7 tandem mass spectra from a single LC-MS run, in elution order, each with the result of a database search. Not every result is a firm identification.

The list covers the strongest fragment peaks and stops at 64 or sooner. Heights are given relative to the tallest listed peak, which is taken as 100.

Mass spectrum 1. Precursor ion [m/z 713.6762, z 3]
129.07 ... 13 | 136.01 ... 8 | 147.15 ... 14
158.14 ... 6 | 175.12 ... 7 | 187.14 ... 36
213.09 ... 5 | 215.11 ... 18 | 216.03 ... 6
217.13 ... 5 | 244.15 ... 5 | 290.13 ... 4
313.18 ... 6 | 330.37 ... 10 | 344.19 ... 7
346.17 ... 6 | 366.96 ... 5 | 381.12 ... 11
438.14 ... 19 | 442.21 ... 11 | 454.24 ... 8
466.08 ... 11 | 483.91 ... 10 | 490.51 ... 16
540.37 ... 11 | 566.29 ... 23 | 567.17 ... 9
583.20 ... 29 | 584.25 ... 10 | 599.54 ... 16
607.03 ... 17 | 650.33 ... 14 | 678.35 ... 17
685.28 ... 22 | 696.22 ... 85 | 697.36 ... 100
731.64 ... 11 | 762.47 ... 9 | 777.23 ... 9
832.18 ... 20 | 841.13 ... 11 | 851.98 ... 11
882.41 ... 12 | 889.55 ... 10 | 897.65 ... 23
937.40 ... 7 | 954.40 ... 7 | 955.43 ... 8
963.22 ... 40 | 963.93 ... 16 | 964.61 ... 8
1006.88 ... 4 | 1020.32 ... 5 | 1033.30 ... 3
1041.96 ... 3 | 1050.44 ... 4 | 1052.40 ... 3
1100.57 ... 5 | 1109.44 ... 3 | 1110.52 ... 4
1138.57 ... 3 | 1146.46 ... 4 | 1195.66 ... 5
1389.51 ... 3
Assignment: DVMIQVEDERRNSEQYK
Conf.: 0.95
Competing matches: n/a
Modified residues: none | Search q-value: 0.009 | Source protein: Myosin-9 (myh9.S, A0A1L8GGP5) | Location: 1846-1862
Identified fragments:
129.07: y1-H2O
136.01: Imm-Y
147.15: y1
187.14: a2
215.11: b2
346.17: b3
438.14: y3
442.21: y10+++ or b4-NH3
466.08: b8++
599.54: b10-H2O++
777.23: y12++
841.13: y13++
897.65: y14++
963.22: y15++

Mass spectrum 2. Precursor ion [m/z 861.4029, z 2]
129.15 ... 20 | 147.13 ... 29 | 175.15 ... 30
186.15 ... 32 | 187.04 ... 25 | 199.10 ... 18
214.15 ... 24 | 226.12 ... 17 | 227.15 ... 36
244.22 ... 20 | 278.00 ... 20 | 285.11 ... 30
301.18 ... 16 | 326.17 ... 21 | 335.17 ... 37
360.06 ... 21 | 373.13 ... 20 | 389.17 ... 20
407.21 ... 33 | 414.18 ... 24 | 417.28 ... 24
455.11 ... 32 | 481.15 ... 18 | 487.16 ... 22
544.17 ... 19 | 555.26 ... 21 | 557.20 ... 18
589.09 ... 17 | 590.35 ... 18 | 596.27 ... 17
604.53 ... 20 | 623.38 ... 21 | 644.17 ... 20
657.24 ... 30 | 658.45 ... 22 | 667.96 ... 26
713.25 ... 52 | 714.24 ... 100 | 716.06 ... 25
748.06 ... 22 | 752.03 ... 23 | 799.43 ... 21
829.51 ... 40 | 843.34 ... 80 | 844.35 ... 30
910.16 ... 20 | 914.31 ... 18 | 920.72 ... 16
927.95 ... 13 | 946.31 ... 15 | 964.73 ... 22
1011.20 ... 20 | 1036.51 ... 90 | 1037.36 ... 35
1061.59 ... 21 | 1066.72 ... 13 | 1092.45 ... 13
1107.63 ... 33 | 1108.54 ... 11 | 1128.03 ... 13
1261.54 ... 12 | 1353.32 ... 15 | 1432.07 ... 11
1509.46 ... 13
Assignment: NVAENSAPALSDYNEK
Conf.: 0.80
Competing matches: n/a
Identified fragments:
129.15: y1-H2O
147.13: y1
186.15: a2
214.15: b2
285.11: b3
373.13: y3-NH3
414.18: b4
1036.51: y9
1037.36: y9 M+1
1107.63: y10
1108.54: y10 M+1

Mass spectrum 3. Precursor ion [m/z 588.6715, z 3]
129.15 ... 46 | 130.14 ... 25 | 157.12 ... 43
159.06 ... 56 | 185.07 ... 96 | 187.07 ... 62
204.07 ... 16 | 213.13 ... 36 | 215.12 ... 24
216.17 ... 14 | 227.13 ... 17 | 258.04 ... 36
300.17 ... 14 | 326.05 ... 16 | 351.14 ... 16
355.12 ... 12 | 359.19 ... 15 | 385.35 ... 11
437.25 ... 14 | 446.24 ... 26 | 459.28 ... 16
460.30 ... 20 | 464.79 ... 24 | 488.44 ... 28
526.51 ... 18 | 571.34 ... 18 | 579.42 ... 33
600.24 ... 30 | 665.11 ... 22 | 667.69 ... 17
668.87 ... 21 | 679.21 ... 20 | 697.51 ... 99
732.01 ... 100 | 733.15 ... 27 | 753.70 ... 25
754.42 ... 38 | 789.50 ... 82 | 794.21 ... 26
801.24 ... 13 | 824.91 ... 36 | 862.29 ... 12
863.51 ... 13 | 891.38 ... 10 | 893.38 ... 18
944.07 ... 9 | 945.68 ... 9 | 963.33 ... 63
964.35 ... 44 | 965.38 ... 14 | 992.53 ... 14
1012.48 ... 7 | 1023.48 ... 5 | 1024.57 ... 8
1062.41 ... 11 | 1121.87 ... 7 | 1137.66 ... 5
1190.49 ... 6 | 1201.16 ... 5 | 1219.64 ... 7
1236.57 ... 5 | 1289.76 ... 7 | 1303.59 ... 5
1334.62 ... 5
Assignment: DAALGPIRELKPEQVK
Conf.: 0.90
Competing matches: n/a
Modified residues: none | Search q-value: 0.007
Identified fragments:
129.15: y1-H2O
159.06: a2
187.07: b2
258.04: b3
446.24: y11+++
600.24: y5
668.87: y11++
697.51: y12++
754.42: y13++
789.50: y14++
794.21: b8
824.91: y15++

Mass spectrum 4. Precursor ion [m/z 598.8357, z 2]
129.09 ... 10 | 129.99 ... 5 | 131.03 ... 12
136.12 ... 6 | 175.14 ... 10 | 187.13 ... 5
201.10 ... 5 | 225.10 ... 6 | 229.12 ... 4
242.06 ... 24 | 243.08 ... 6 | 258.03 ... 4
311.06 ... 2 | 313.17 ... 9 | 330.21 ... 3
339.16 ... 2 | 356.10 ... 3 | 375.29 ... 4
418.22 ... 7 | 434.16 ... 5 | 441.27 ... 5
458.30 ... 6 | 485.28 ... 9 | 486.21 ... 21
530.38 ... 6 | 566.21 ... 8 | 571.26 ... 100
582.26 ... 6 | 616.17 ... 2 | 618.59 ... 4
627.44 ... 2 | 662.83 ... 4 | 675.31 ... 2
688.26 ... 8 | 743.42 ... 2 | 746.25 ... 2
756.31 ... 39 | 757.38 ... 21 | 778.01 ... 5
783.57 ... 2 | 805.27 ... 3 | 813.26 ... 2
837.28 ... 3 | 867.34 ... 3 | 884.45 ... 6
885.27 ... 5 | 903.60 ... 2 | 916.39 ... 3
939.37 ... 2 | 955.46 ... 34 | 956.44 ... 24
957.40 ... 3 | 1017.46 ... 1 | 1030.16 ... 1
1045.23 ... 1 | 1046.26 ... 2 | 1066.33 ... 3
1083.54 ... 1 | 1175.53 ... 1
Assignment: LQAQPEELLR
Conf.: 0.99
Competing matches: n/a
Modified residues: none | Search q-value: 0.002
Identified fragments:
175.14: y1
225.10: b2-NH3
242.06: b2
313.17: b3
330.21: y5++
441.27: b4
530.38: y4
756.31: y6
757.38: y6 M+1
867.34: y7-NH3
884.45: y7
885.27: y7 M+1
955.46: y8
956.44: y8 M+1
1083.54: y9

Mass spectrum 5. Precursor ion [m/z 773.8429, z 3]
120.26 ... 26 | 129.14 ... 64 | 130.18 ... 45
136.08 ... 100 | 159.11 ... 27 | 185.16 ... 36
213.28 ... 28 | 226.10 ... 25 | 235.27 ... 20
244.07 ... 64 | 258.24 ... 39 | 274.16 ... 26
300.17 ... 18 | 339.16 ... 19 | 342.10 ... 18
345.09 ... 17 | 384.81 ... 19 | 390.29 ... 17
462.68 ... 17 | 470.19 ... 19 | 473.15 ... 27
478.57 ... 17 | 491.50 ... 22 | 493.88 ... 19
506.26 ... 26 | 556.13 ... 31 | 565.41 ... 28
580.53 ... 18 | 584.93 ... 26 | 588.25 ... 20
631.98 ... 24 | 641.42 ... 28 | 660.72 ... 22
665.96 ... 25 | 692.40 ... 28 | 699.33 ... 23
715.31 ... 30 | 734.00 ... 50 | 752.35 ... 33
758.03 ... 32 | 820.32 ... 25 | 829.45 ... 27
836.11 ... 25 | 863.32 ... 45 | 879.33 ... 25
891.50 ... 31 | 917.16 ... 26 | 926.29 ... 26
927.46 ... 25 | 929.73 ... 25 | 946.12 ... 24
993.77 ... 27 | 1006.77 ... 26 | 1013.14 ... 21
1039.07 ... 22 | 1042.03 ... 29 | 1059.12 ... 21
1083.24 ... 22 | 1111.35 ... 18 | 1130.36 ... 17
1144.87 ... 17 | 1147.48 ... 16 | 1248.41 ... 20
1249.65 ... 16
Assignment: no confident match

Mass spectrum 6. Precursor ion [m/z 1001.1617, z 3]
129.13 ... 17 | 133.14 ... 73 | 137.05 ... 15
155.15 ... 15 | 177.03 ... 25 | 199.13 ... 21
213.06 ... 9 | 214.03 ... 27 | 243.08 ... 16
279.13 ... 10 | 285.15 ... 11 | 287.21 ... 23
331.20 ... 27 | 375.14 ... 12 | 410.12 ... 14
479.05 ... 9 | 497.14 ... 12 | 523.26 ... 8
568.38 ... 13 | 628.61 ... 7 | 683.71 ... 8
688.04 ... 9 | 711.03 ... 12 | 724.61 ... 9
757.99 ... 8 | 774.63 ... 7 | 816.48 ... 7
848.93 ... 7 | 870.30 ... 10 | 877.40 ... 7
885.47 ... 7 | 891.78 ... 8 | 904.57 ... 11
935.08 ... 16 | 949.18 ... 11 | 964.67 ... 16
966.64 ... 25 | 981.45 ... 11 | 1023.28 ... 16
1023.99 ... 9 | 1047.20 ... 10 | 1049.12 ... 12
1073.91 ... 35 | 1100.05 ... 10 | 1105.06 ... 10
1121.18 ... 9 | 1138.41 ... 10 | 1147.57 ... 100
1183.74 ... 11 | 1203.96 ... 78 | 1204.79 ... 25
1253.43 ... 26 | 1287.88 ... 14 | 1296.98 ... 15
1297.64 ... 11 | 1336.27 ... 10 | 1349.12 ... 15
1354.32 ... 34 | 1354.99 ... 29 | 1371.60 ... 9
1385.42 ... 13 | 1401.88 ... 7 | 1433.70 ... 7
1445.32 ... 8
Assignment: FM(+15.99)DSVIFTLYNYASNQREEYLLLR
Conf.: 0.90
Competing matches: n/a
Modified residues: oxidation on M2 | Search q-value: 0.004
Identified fragments:
410.12: b3
497.14: b4
711.03: y11++
891.78: b15++
966.64: y15++
1023.28: y16++
1073.91: y17++
1147.57: y18++
1203.96: y19++
1253.43: y20++
1287.88: y21-H2O++
1296.98: y21++
1354.32: y22++

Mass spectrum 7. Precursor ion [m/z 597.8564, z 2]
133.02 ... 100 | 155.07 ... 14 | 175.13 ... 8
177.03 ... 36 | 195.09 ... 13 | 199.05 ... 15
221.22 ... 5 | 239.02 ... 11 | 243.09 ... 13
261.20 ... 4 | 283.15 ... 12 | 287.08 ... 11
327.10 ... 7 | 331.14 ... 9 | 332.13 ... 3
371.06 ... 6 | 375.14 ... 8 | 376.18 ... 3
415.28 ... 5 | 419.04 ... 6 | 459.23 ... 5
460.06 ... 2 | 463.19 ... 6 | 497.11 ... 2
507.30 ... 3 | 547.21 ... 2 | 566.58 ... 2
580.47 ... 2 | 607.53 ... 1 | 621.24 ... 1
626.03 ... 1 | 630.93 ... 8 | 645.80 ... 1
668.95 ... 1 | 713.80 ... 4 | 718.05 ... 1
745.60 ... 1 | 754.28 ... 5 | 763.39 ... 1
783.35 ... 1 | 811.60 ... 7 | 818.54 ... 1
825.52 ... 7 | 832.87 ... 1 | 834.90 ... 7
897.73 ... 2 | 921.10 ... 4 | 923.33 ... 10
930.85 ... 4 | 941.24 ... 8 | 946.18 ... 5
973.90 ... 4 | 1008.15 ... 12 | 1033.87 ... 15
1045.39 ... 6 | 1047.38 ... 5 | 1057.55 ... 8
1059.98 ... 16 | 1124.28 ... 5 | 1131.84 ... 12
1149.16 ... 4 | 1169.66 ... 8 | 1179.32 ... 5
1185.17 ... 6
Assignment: no reliable match

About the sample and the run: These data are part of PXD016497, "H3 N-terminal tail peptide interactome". This sample is of Xenopus laevis origin. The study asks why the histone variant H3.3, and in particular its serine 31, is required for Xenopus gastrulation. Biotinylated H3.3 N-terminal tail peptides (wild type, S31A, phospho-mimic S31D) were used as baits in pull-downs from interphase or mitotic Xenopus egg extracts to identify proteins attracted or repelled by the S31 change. The sample: material: egg extract; extract: biotinylated H3.3 N-terminal tail peptide pull-down, streptavidin beads. Proteolysis: trypsin. Peptides were fragmented with HCD and the spectra were recorded on Orbitrap Fusion. Expect fragment mass errors of up to 0.5 m/z.